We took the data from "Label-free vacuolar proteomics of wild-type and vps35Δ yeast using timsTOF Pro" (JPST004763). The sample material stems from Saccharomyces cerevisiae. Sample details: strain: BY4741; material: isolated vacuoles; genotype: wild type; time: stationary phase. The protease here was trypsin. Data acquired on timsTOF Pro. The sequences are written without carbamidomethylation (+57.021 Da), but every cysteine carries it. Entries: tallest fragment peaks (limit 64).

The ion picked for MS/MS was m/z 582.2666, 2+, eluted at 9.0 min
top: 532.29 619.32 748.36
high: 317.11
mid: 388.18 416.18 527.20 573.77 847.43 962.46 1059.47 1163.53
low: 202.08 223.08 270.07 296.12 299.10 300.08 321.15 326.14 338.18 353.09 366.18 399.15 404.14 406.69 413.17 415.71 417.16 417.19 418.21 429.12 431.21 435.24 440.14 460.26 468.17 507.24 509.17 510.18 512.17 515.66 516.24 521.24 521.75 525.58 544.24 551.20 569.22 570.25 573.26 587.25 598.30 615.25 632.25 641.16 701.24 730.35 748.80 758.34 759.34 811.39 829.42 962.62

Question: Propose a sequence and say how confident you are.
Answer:
1. NSDVESPPYR	very high

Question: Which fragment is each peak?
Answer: 202.08 b2; 299.10 b3-H2O; 300.08 b3-NH3; 317.11 b3; 321.15 y2-NH3; 338.18 y2; 388.18 a4; 399.15 b4-NH3; 415.71 y7-NH3++; 416.18 b4; 418.21 y3-NH3; 435.24 y3; 516.24 y9-H2O++; 532.29 y4; 573.26 precursor-H2O++; 573.77 precursor-NH3++; 619.32 y5; 632.25 b6; 730.35 y6-H2O; 748.36 y6; 829.42 y7-H2O; 847.43 y7; 962.46 y8; 1163.53 precursor

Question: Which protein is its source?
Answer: E3 ubiquitin-protein ligase PIB1 (PIB1, Q06651), residues 69 to 78.